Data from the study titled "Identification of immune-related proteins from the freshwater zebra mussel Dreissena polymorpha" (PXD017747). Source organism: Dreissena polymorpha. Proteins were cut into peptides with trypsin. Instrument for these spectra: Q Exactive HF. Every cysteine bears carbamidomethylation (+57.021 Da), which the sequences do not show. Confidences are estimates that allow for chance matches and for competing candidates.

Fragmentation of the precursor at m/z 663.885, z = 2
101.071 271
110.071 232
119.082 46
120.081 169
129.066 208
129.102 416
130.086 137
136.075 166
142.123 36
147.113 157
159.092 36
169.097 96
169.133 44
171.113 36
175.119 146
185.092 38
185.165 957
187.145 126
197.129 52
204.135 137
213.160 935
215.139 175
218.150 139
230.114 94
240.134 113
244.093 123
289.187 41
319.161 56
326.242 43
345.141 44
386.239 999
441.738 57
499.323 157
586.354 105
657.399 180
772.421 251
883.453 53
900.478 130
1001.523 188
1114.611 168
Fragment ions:
147.113 → y(1)+ +K
218.150 → y(2)+ +A
289.187 → y(3)+ +A
386.239 → y(4)+ +P
499.323 → y(5)+ +L
586.354 → y(6)+ +S
657.399 → y(7)+ +A
772.421 → y(8)+ +D
900.478 → y(9)+ +Q
1001.523 → y(10)+ +T
1114.611 → y(11)+ +L
213.160 → b(2)+ +IV
326.242 → b(3)+ +L
129.102 → y(1)-H2O+
130.086 → y(1)-NH3+
883.453 → y(9)-NH3+
441.738 → y(9)-H2O++
185.165 → a(2)+
169.097 → int. PA
187.145 → int. LT-CO
197.129 → int. LT-H2O
215.139 → int. LT
230.114 → int. TQ
240.134 → int. PAA
244.093 → int. QD
345.141 → int. TQD
101.071 → imm. Q
Proposed peptide: IVLTQDASLPAAK, very high
PTMs: none
Chemical formula: C59H103N15O19
Intensity explained: 82%
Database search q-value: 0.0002
Order taken from the database: I1-V2